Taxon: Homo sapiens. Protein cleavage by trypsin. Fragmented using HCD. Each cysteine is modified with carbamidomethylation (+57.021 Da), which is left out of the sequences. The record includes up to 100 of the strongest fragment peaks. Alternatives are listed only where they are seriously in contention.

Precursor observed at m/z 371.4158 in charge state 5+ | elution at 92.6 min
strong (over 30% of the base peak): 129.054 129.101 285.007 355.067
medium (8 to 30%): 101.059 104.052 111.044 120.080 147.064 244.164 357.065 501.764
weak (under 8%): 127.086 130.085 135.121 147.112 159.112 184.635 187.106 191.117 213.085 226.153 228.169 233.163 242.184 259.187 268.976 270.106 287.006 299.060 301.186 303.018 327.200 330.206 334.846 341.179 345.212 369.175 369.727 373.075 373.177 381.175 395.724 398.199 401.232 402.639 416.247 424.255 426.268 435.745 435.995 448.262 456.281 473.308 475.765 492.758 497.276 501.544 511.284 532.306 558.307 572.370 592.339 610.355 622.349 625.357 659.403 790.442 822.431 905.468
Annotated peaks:
147.112	y1+
244.164	y2+
345.212	y3+
473.308	y4+
572.370	y5+
659.403	y6+
330.206	y6++
790.442	y7+
395.724	y7++
905.468	y8+
501.764	y9++
334.846	y9+++
558.307	y10++
622.349	y11++
448.262	y12+++
242.184	b2+
511.284	b5+
610.355	b6+
369.727	b7++
426.268	b8++
532.306	b10++
129.101	y1-H2O+
130.085	y1-NH3+
226.153	y2-H2O+
327.200	y3-H2O+
456.281	y4-NH3+
492.758	y9-H2O++
592.339	b6-H2O+
104.052	Imm-M
Candidate sequences:
1) LKGPDVKLPDMSVKTPK (confident, 99%)
Modifications: none | Elemental formula: C83H145N21O24S | Calculated monoisotopic mass: 1852.0492 Da | Precursor mass error: -3.5 ppm | Protein match: Neuroblast differentiation-associated protein AHNAK (AHNAK, Q09666) | Protein positions: 680-696 | Organism: Homo sapiens | Neutral mass: 1852.043 Da | Residues the ladder does not order: L1-K2, G3-D5